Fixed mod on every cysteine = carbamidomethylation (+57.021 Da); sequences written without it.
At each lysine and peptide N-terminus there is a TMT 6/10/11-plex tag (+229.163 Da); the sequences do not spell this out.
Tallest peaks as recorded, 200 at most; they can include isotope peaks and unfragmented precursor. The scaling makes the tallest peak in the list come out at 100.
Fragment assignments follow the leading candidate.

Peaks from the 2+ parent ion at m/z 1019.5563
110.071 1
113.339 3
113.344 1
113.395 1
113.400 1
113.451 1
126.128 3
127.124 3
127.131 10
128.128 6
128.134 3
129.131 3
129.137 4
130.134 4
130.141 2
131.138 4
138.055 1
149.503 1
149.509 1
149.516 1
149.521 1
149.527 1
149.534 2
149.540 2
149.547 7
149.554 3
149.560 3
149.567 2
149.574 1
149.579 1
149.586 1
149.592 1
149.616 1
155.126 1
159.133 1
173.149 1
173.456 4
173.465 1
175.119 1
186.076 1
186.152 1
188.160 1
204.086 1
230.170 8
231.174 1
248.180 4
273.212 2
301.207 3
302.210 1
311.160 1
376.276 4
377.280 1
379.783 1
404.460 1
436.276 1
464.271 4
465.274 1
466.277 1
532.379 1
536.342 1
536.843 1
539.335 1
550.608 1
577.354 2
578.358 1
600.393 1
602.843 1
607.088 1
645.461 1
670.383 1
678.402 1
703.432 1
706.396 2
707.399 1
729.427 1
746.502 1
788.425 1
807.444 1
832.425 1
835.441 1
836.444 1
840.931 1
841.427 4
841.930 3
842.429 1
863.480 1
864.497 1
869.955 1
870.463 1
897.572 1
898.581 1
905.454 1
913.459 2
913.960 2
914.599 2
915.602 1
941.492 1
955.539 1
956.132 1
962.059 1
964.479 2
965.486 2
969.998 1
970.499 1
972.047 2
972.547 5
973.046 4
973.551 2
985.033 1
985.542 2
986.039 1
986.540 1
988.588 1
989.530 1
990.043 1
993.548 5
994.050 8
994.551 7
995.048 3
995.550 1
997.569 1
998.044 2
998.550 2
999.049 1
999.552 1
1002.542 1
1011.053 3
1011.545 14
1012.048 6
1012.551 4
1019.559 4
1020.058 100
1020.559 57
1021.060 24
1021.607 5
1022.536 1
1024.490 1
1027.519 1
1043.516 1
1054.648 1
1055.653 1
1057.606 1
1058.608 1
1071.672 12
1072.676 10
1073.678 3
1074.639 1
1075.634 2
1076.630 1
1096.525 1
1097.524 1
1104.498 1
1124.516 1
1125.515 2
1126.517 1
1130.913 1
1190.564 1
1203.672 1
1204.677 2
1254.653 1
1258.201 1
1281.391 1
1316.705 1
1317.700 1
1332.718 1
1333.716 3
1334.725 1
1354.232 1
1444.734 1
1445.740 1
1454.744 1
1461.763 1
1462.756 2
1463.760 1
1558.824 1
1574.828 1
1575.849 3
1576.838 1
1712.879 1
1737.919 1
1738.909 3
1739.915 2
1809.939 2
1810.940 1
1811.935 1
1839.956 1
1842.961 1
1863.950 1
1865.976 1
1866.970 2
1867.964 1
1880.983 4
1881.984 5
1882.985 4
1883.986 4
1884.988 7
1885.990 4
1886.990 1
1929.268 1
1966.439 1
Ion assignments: 126.128 [tag reporter], 127.124 [tag reporter], 127.131 [tag reporter], 128.128 [tag reporter], 128.134 [tag reporter], 129.131 [tag reporter], 129.137 [tag reporter], 130.134 [tag reporter], 130.141 [tag reporter], 131.138 [tag reporter], 230.170 [intact tag], 231.174 [intact tag isotope], 273.212 [a1], 301.207 [b1], 302.210 [b1 isotope], 376.276 [y1], 377.280 [y1 isotope], 436.276 [a2], 464.271 [b2], 465.274 [b2 isotope], 466.277 [b2 2nd isotope], 532.379 [y2], 577.354 [b3], 578.358 [b3 isotope], 645.461 [y3], 678.402 [a4], 706.396 [b4], 707.399 [b4 isotope], 746.502 [y4], 807.444 [a5], 835.441 [b5], 897.572 [y6-NH3], 914.599 [y6], 915.602 [y6 isotope], 964.479 [b6], 965.486 [b6 isotope], 1011.053 [precursor-NH3++], 1019.559 [precursor++], 1057.606 [y7-NH3], 1058.608 [y7-NH3 isotope], 1074.639 [y7], 1096.525 [a7], 1124.516 [b7], 1203.672 [y8], 1204.677 [y8 isotope], 1332.718 [y9], 1444.734 [y10-NH3], 1445.740 [y10-NH3 isotope], 1461.763 [y10], 1574.828 [y11], 1737.919 [y12]
Best hit: AYLEEECPATLRK
Confidence: near certain, 99%
Not ruled out: -
Modifications: only the fixed ones
Precursor mass error: +0.5 ppm
Explained intensity: 20%
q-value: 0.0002
Source protein: Zinc-alpha-2-glycoprotein (AZGP1, P25311)
Taxon: Homo sapiens
Neutral mass: 2037.098 Da

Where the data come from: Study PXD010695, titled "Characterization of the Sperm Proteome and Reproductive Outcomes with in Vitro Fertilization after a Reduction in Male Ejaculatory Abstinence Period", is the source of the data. The specimen is from Homo sapiens. Experimental condition: material: sperm from semen; clinical group: normal. The digesting enzyme was trypsin. Spectra from Orbitrap Fusion, fragmentation method HCD.